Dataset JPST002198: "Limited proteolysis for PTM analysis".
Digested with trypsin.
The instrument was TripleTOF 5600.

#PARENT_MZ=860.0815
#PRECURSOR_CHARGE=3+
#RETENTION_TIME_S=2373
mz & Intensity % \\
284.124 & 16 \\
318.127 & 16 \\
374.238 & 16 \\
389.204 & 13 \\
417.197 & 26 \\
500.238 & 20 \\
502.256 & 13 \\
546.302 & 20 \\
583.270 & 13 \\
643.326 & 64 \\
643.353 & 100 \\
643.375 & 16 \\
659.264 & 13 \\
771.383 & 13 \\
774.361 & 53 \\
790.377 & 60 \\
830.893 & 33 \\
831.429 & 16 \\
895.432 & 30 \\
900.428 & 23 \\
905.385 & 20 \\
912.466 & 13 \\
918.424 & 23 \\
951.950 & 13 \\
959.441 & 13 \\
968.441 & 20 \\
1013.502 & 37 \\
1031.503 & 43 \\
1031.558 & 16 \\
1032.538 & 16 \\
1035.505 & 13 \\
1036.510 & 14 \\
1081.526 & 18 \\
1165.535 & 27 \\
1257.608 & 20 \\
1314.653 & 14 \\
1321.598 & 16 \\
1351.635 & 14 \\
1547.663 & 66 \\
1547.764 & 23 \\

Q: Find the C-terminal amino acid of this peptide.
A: Lysine (K).

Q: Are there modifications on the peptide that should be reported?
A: Yes - oxidation on M16 and oxidation on M18.

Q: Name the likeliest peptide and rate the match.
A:
1) TTDVTGTIELPEGVEM(ox)VM(ox)PGDNIK [99%]

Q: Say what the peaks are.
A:
mz,ion
284.124,int(PEG)
318.127,b3
374.238,y3
389.204,a4
417.197,b4
500.238,b5-H2O
583.270,y10^2
643.353,y6
771.383,b8-H2O
774.361,y14^2
790.377,y7
830.893,y15^2
895.432,y16^2
900.428,b9-H2O
918.424,b9
951.950,y17^2
1013.502,b10-H2O
1081.526,y20^2
1165.535,y10
1257.608,b12
1314.653,b13
1321.598,y12